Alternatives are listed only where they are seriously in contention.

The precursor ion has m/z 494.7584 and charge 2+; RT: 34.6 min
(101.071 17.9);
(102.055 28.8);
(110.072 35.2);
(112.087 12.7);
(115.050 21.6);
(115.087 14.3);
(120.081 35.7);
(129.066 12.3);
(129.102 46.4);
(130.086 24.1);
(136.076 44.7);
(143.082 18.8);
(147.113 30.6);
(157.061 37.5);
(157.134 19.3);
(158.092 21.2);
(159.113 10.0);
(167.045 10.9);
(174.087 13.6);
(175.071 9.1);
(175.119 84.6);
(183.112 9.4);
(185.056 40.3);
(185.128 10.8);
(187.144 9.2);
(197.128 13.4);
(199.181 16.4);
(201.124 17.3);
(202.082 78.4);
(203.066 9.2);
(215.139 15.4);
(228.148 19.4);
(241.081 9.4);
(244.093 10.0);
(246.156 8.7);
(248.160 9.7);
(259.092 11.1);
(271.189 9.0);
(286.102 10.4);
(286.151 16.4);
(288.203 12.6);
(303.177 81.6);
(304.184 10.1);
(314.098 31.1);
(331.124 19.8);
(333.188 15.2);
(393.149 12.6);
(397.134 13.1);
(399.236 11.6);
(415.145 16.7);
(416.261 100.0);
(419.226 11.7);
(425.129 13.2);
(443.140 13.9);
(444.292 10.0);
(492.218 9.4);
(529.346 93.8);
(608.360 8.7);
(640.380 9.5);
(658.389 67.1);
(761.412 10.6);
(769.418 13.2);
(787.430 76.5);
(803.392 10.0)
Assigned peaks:
175.119: y1+
246.156: y2+
303.177: y3+
416.261: y4+
529.346: y5+
658.389: y6+
787.430: y7+
202.082: b2+
331.124: b3+
158.092: y1-NH3+
228.148: y2-H2O+
286.151: y3-NH3+
399.236: y4-NH3+
640.380: y6-H2O+
769.418: y7-H2O+
185.056: b2-NH3+
314.098: b3-NH3+
443.140: b4-NH3+
174.087: a2+
101.071: internal-GA-CO
129.066: internal-GA
241.081: internal-EE-H2O
244.093: internal-NE
259.092: internal-EE
102.055: imm(E)
112.087: imm(R-NH3)
ID: SNEELLGAR (confidence 99%)
Theoretical neutral mass: 987.4985 Da | Matched intensity: 58% | Backbone bonds with an ion: 7 of 8 | Measured neutral mass: 987.502 Da

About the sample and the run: Taxonomy: Drosophila melanogaster. For digestion, trypsin was used. The measurements used Q Exactive as the mass spectrometer and HCD for fragmentation.